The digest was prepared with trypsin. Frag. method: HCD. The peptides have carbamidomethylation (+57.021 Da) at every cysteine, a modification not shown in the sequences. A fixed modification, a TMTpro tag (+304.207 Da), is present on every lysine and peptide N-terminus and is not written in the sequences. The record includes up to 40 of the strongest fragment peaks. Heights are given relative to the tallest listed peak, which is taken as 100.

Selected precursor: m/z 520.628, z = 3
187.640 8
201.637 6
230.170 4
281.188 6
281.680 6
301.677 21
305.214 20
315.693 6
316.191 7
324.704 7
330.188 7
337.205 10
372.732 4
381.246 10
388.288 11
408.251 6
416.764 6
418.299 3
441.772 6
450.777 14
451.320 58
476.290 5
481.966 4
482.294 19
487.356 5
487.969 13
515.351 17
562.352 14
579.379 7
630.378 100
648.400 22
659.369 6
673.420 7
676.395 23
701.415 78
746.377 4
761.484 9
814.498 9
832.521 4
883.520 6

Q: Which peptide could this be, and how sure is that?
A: PLDAIS[+79.9663]QK, probability 0.99

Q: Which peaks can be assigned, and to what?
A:
- y1, 451.320
- y2, 579.379
- y3, 746.377
- b2, 515.351
- b3, 630.378
- b4, 701.415
- b5, 814.498
- y2-17, 562.352
- y2-17(2+), 281.680
- y3-98, 648.400
- y3-98(2+), 324.704
- y4-98, 761.484
- y4-98(2+), 381.246
- y5-98, 832.521
- y5-98(2+), 416.764
- b6-98, 883.520
- a2, 487.356
- a4, 673.420
- prec-98(3+), 487.969
- tag ion, 305.214

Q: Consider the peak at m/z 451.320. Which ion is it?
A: m/z 451.320 corresponds to y1, i.e. the last residue (K), charge 1+.

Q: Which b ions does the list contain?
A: b2, b3, b4 and b5.

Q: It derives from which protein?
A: Brefeldin A-inhibited guanine nucleotide-exchange protein 1 (Arfgef1, G3X9K3), residues 1558 to 1565.